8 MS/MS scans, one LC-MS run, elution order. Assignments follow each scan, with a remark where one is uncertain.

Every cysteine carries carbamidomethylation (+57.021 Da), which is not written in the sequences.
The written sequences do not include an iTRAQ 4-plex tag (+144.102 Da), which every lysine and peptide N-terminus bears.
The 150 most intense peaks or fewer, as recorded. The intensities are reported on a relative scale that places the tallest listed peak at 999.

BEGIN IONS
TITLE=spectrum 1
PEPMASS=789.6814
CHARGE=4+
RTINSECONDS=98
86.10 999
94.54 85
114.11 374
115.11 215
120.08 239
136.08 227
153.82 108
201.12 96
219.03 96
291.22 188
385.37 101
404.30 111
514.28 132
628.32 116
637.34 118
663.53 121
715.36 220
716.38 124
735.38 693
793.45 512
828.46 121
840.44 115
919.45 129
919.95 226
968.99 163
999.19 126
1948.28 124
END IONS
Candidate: RDFVDHIDLVDPVDGVVLVDPEYLK
Confidence: 90%
Modified residues: only the fixed ones | Elemental formula: C139[13C]6H227N33[15N]2O43 | Calculated mass: 3154.6794 Da | Cleavages seen: 8 of 24 | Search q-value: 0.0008 | Observed mass: 3154.696 Da
Ions assigned: 86.10 is L/I immonium | 114.11 is tag reporter | 115.11 is tag reporter | 120.08 is F immonium | 136.08 is Y immonium | 291.22 is y1 | 404.30 is y2 | 514.28 is b7++ | 628.32 is b9++ | 735.38 is b11++ | 793.45 is y5 | 919.45 is b15++ | 919.95 is b15++ isotope | 968.99 is b16++

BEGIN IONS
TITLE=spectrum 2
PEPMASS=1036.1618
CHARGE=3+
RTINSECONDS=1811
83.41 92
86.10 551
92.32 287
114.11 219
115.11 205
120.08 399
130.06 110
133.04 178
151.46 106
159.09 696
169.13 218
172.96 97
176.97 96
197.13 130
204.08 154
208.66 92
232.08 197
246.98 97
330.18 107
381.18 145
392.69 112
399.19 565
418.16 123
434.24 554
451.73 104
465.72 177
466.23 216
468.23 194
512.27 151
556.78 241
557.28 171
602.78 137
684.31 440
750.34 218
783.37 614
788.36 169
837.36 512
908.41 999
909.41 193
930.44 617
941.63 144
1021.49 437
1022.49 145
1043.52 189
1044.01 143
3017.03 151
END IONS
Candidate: GHESEVFICAWNPVSDLLASGSGDSTAR
Confidence: 90%
Modified residues: only the fixed ones | Elemental formula: C130[13C]3H204N37[15N]O46S | Calculated mass: 3105.4584 Da | Cleavages seen: 10 of 27 | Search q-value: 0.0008 | Observed mass: 3105.464 Da
Ions assigned: 86.10 is L/I immonium | 114.11 is tag reporter | 115.11 is tag reporter | 120.08 is F immonium | 133.04 is C(cam) immonium | 159.09 is W immonium | 169.13 is internal-PV-CO | 197.13 is internal-PV | 204.08 is internal-CA-CO | 232.08 is internal-CA | 330.18 is y3-NH3 | 399.19 is internal-PVSD | 434.24 is y4 | 465.72 is b7++ | 468.23 is b3 | 512.27 is internal-PVSDL | 684.31 is b5 | 750.34 is y8 | 783.37 is b6 | 837.36 is y9 | 908.41 is y10 | 909.41 is y10 isotope | 930.44 is b7 | 1021.49 is y11 | 1022.49 is y11 isotope | 1043.52 is b8

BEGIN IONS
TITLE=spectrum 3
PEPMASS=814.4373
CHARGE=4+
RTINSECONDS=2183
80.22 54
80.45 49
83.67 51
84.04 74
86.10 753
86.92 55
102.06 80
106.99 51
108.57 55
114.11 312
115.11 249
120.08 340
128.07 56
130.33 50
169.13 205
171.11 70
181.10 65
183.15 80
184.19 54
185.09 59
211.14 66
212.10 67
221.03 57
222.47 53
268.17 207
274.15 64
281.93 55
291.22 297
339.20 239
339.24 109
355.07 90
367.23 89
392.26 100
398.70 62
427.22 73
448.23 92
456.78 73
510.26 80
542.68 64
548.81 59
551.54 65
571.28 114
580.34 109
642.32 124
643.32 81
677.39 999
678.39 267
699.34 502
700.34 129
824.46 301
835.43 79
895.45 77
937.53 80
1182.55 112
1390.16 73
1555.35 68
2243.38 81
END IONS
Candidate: EPEAAGPVGTEPTVETLEPLGVLFPSTTK
Confidence: 90%
Modified residues: only the fixed ones | Elemental formula: C141[13C]6H236N32[15N]2O48 | Calculated mass: 3253.7213 Da | Cleavages seen: 12 of 28 | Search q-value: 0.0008 | Observed mass: 3253.720 Da
Ions assigned: 84.04 is E-H2O immonium | 86.10 is L/I immonium | 102.06 is E immonium | 114.11 is tag reporter | 115.11 is tag reporter | 120.08 is F immonium | 171.11 is internal-LG | 183.15 is internal-PL-CO | 185.09 is internal-PS | 211.14 is internal-PL | 268.17 is internal-PLG | 274.15 is b1 | 291.22 is y1 | 339.20 is y5++ | 367.23 is internal-PLGV | 392.26 is y2 | 427.22 is internal-EPTV | 571.28 is b4 | 580.34 is y4 | 642.32 is b5 | 643.32 is b5 isotope | 677.39 is y5 | 699.34 is b6 | 824.46 is y6 | 895.45 is b8 | 937.53 is y7 | 1182.55 is b11

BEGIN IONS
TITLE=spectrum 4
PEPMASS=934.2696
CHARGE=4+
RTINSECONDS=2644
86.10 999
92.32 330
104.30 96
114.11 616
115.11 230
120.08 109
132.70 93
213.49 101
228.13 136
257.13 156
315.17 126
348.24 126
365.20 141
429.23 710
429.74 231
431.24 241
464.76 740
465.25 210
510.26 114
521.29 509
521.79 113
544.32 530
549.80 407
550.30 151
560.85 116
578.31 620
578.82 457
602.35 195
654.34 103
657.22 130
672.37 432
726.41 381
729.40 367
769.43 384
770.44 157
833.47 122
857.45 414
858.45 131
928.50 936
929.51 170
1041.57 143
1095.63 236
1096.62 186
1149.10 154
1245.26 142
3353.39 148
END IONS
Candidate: NTAIGAGAGALGGAVLTDGSTLGTLGGAAVGGVIGHQVGK
Confidence: 90%
Modified residues: only the fixed ones | Elemental formula: C155[13C]6H273N47[15N]2O52 | Calculated mass: 3733.0366 Da | Cleavages seen: 10 of 39 | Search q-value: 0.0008 | Observed mass: 3733.049 Da
Ions assigned: 86.10 is L/I immonium | 114.11 is tag reporter | 115.11 is tag reporter | 228.13 is internal-QV | 348.24 is y2 | 429.23 is internal-VLTD | 431.24 is b3 | 544.32 is b4 | 672.37 is b6 | 729.40 is b7 | 769.43 is y6 | 857.45 is b9 | 858.45 is b9 isotope | 928.50 is b10 | 929.51 is b10 isotope | 1041.57 is b11 | 1095.63 is y10

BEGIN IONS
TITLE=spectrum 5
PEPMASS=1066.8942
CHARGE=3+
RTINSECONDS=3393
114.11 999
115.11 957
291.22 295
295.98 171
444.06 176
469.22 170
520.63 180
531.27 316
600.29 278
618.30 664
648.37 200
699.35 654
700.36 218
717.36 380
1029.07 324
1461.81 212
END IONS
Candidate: WAESVPEEAPGFSNTSLIILHQLEDK
Confidence: 60%
Could also be: something else [40%]
Observed mass: 3197.661 Da
Ions assigned: 114.11 is tag reporter | 115.11 is tag reporter | 291.22 is y1 | 531.27 is b3 | 600.29 is b4-H2O | 618.30 is b4 | 648.37 is y4 | 699.35 is b5-H2O | 700.36 is b5-H2O isotope | 717.36 is b5

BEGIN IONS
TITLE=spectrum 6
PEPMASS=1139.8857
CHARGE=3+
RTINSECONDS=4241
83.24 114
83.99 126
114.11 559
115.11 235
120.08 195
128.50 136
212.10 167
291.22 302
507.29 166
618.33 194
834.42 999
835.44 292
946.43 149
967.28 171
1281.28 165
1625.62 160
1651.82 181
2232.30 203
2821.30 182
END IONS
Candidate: VLTCTDLEQGPNFFLDFENAQPTESEK
Confidence: 60%
Could also be: something else [40%]
Observed mass: 3416.635 Da
Ions assigned: 114.11 is tag reporter | 115.11 is tag reporter | 120.08 is F immonium | 212.10 is internal-PN | 291.22 is y1 | 507.29 is y3 | 618.33 is b4 | 834.42 is b6 | 1651.82 is y13

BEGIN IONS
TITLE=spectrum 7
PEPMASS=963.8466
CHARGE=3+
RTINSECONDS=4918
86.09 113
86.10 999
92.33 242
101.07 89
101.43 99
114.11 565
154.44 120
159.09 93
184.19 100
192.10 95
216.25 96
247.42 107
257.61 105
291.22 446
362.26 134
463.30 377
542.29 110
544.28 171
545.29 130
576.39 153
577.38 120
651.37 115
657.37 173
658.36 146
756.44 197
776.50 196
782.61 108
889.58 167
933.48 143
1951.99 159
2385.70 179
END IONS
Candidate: VNGELVDACDLIENDAQLSIITAK
Confidence: 90%
Modified residues: only the fixed ones | Elemental formula: C118[13C]6H209N31[15N]2O43S | Calculated mass: 2888.5045 Da | Cleavages seen: 8 of 23 | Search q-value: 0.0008 | Observed mass: 2888.518 Da
Ions assigned: 86.10 is L/I immonium | 101.07 is Q immonium | 114.11 is tag reporter | 291.22 is y1 | 463.30 is y3 | 544.28 is b4 | 576.39 is y4 | 577.38 is y4 isotope | 657.37 is b5 | 658.36 is b5 isotope | 756.44 is b6 | 776.50 is y6 | 889.58 is y7

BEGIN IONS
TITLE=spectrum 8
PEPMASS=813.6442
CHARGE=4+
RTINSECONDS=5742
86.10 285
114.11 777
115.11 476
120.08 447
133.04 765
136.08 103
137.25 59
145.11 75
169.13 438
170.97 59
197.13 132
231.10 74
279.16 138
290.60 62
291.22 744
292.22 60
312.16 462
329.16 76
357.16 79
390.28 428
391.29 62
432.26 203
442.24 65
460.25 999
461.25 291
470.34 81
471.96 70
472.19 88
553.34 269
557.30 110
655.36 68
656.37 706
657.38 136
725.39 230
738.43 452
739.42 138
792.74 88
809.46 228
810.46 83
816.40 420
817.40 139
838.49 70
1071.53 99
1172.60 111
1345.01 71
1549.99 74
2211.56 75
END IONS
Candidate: DSLPVCPVDASGCFTTEVTDFAGQYVK
Confidence: 90%
Modified residues: only the fixed ones | Elemental formula: C137[13C]6H219N33[15N]2O47S2 | Calculated mass: 3250.5406 Da | Cleavages seen: 10 of 26 | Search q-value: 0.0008 | Observed mass: 3250.548 Da
Ions assigned: 86.10 is L/I immonium | 114.11 is tag reporter | 115.11 is tag reporter | 120.08 is F immonium | 133.04 is C(cam) immonium | 136.08 is Y immonium | 169.13 is internal-PV-CO | 197.13 is internal-PV | 231.10 is internal-TE | 291.22 is y1 | 292.22 is y1 isotope | 312.16 is internal-PVD | 329.16 is b2-H2O | 357.16 is internal-PVC | 390.28 is y2 | 391.29 is y2 isotope | 432.26 is a3 | 442.24 is b3-H2O | 460.25 is b3 | 461.25 is b3 isotope | 472.19 is internal-CPVD | 553.34 is y3 | 557.30 is b4 | 656.37 is b5 | 657.38 is b5 isotope | 738.43 is y5 | 809.46 is y6 | 810.46 is y6 isotope | 816.40 is b6 | 817.40 is b6 isotope | 1172.60 is y9

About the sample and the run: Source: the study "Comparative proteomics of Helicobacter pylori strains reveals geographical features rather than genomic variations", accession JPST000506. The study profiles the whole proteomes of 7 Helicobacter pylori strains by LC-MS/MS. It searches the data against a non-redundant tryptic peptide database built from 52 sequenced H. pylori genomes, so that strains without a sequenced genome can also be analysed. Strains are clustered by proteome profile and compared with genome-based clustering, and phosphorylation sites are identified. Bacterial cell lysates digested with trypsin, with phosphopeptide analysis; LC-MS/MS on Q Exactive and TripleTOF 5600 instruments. Conditions of this sample: organism: Helicobacter pylori. Digested with trypsin.